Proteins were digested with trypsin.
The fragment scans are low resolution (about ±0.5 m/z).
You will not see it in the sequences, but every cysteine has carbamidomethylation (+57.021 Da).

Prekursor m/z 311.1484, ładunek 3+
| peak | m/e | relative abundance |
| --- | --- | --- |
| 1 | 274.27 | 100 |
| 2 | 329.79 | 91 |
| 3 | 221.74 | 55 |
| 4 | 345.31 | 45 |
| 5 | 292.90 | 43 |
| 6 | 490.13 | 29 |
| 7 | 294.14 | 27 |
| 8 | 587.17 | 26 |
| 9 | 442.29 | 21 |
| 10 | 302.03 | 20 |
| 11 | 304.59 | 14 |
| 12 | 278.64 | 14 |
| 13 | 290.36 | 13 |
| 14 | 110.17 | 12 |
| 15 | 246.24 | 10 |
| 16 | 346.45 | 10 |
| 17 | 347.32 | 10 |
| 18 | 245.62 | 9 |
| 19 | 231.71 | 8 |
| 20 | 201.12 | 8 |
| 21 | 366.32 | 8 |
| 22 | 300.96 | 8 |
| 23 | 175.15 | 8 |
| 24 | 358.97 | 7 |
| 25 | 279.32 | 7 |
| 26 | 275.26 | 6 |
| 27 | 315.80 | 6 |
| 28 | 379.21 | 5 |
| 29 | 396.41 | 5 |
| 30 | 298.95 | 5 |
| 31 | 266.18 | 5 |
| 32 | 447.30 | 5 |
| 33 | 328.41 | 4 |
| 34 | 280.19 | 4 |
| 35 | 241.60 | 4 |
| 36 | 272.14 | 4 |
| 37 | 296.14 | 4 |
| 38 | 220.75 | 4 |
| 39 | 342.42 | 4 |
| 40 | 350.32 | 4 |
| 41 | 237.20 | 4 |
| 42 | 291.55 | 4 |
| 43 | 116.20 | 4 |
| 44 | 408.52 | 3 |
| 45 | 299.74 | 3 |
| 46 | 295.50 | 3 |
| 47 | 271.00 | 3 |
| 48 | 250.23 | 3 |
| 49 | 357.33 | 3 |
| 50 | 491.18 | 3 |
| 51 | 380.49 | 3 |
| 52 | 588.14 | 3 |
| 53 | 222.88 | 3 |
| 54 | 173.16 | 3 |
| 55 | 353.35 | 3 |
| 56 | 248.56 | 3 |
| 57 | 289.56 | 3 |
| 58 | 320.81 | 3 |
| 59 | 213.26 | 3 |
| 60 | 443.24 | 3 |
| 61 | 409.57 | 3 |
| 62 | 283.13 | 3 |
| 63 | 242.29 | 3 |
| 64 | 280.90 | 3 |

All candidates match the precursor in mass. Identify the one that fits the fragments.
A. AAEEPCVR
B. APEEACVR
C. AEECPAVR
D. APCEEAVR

Result: C, AEECPAVR.

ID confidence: very high
Marked peaks: 175.15 (y1+) | 201.12 (b2+) | 221.74 (y4++) | 245.62 (b4++) | 274.27 (y2+) | 302.03 (y5++ or a3+) | 329.79 (b6++) | 345.31 (y3+) | 366.32 (y6++) | 442.29 (y4+) | 443.24 (y4+ iso1) | 490.13 (b4+) | 491.18 (b4+ iso1) | 587.17 (b5+) | 588.14 (b5+ iso1)